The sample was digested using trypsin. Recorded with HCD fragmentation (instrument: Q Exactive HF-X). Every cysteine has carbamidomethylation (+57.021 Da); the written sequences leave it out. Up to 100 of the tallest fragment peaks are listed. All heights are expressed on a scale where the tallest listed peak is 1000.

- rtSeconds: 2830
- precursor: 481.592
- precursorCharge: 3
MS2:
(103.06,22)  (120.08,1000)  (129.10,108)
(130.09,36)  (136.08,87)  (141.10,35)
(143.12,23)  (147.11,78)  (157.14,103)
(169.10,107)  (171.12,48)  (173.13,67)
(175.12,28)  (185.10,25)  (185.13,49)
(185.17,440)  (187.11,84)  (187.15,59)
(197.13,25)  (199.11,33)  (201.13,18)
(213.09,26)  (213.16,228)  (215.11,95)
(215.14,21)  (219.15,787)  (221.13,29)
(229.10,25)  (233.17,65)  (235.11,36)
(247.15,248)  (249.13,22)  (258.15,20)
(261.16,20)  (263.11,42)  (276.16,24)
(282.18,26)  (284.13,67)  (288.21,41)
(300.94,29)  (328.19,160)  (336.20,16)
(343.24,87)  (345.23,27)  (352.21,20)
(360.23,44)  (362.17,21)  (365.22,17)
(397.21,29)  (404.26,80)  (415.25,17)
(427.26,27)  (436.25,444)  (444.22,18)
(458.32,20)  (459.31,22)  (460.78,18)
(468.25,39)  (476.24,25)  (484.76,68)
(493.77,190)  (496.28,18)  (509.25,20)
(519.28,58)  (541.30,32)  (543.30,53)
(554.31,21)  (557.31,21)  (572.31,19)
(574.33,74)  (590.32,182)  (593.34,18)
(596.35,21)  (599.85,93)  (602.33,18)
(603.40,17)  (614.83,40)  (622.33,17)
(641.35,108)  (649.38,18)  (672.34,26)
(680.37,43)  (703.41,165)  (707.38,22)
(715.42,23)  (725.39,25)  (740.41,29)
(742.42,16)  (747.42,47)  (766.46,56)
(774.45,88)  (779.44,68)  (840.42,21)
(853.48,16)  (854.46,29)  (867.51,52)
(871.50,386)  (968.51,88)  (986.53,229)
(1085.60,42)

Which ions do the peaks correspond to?
120.08: imm(F)
175.12: y1
187.11: a2
215.11: b2
288.21: y2
362.17: b3
476.24: y8-NH3 2+
484.76: y8 2+
541.30: y9 2+
554.31: y4
614.83: y10 2+
641.35: y5
672.34: y11 2+
740.41: y6
854.46: y7
968.51: y8

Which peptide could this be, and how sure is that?
1. VDFINNVSHELR	very high
Likely also present: FVLVDPALADKEK, charge 3, m/z 482.28; its peaks: y1 147.11, b2 247.15, y2 276.16, b3 360.23, y3 404.26, y4 519.28, b5 574.33, y5 590.32, y6 703.41, y7 774.45, y8 871.50, y9 986.53, y10 1085.60